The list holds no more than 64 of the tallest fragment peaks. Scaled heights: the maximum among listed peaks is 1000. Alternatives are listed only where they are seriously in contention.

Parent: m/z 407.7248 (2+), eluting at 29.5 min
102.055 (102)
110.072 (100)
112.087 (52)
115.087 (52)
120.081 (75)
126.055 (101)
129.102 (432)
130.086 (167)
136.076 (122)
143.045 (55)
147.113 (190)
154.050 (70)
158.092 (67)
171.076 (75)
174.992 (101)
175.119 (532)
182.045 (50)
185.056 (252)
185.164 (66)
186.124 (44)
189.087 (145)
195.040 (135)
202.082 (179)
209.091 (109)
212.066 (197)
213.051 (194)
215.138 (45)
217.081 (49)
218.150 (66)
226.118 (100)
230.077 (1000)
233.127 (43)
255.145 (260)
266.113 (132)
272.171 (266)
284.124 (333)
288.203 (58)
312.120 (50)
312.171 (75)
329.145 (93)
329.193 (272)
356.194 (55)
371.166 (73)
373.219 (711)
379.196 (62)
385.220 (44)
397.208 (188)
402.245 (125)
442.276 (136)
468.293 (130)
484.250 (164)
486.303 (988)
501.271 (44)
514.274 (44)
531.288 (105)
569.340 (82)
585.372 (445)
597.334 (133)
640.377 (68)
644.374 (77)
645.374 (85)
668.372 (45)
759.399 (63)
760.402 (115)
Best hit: DNVITPR
Match confidence: very strong
Mods: none; Molecular formula: C34H59N11O12; Error: +0.7 ppm
Annotated peaks: 112.087 = R-NH3 immonium | 158.092 = y1-NH3 | 175.119 = y1 | 202.082 = a2 | 212.066 = b2-H2O | 213.051 = b2-NH3 | 215.138 = internal-IT | 230.077 = b2 | 255.145 = y2-NH3 | 272.171 = y2 | 312.120 = b3-NH3 | 329.145 = b3 | 356.194 = y3-NH3 | 373.219 = y3 | 468.293 = y4-H2O | 486.303 = y4 | 585.372 = y5

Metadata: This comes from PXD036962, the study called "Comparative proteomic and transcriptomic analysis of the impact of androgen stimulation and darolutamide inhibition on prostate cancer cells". The sample is from Homo sapiens. Sample details: strain: VCaP; material: prostate cancer cell line. The proteins were cleaved with trypsin. MS/MS on Q Exactive Plus, fragmentation by HCD.